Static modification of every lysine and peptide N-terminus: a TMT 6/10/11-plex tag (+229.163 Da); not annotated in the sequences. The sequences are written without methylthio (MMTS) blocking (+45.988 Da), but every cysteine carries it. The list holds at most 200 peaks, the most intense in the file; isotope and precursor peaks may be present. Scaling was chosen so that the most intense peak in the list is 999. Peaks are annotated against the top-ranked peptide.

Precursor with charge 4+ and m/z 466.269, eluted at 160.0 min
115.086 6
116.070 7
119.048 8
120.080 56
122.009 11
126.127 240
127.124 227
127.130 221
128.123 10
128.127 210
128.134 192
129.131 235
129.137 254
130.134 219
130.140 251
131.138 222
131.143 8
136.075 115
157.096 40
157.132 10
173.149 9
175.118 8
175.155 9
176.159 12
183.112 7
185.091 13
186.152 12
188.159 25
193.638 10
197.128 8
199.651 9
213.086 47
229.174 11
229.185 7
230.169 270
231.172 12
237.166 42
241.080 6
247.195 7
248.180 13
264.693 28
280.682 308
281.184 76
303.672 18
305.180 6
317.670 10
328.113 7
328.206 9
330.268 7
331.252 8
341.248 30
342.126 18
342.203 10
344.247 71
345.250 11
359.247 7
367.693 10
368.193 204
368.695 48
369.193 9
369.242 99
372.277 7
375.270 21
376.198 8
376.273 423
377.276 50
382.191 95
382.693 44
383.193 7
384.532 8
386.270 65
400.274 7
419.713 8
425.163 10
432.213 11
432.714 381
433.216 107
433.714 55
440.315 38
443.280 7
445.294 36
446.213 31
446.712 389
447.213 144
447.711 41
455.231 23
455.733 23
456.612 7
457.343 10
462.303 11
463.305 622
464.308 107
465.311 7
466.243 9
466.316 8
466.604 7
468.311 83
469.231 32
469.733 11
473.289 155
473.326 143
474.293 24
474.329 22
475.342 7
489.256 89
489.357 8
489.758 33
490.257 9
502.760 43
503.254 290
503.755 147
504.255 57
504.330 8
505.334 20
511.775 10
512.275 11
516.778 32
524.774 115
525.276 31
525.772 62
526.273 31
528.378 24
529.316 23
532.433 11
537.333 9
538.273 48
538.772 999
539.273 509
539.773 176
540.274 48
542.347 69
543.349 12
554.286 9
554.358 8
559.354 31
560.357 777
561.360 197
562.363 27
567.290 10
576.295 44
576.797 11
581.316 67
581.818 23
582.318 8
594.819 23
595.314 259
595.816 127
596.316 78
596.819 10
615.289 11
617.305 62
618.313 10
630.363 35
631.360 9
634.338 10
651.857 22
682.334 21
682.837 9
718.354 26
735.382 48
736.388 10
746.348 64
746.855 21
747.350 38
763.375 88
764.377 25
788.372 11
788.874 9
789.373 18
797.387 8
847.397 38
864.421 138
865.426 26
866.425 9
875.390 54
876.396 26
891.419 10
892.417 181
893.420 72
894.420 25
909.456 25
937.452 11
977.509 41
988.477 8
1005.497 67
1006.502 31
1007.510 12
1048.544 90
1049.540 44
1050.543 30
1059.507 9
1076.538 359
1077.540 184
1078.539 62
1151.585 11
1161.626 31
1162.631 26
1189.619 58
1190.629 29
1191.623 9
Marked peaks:
reporter ion 126.127
reporter ion 127.124
reporter ion 127.130
reporter ion 128.123
reporter ion 128.127
reporter ion 128.134
reporter ion 129.131
reporter ion 129.137
reporter ion 130.134
reporter ion 130.140
reporter ion 131.138
reporter ion 131.143
internal PS-CO 157.096
internal PS 185.091
b1++ 193.638
cleaved tag 230.169
cleaved tag iso1 231.172
y3++ 280.682
y3++ iso1 281.184
b3++ 317.670
y1-NH3 359.247
y1 376.273
y1 iso1 377.276
b4++ 382.191
b4++ iso1 382.693
b4++ iso2 383.193
b1 386.270
y2-H2O 445.294
b5++ 446.712
b5++ iso1 447.213
b5++ iso2 447.711
a2 457.343
y2 463.305
y2 iso1 464.308
y2 iso2 465.311
b2-NH3 468.311
b6++ 503.254
b6++ iso1 503.755
b6++ iso2 504.255
b7++ 538.772
b7++ iso1 539.273
b7++ iso2 539.773
b7++ iso3 540.274
y3-H2O 542.347
y3-H2O iso1 543.349
y3 560.357
y3 iso1 561.360
y3 iso2 562.363
b8++ 595.314
b8++ iso1 595.816
b8++ iso2 596.316
b8++ iso3 596.819
b3-NH3 617.305
b3-NH3 iso1 618.313
b3 634.338
b9++ 651.857
b11-NH3++ 735.382
b4-NH3 746.348
b4-NH3 iso1 747.350
b4 763.375
b4 iso1 764.377
a5 864.421
a5 iso1 865.426
a5 iso2 866.425
b5-NH3 875.390
b5-NH3 iso1 876.396
b5 892.417
b5 iso1 893.420
b5 iso2 894.420
a6 977.509
b6-NH3 988.477
b6 1005.497
b6 iso1 1006.502
b6 iso2 1007.510
a7 1048.544
a7 iso1 1049.540
a7 iso2 1050.543
b7-NH3 1059.507
b7 1076.538
b7 iso1 1077.540
b7 iso2 1078.539
a8 1161.626
a8 iso1 1162.631
b8 1189.619
b8 iso1 1190.629
b8 iso2 1191.623
First choice: RVCEEIAIIPSK (prob. 0.99)
Elemental formula: C76[13C]8H146N18[15N]2O22S2
Calculated monoisotopic mass: 1861.0571 Da
Intensity explained: 77%
Backbone bonds with an ion: 10 of 11
Measured neutral mass: 1861.047 Da
Stretches of unproven order: V2-C3

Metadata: Species listed for the study: Mus musculus and Rattus norvegicus. enzyme=trypsin. The peptides were measured on Q Exactive HF.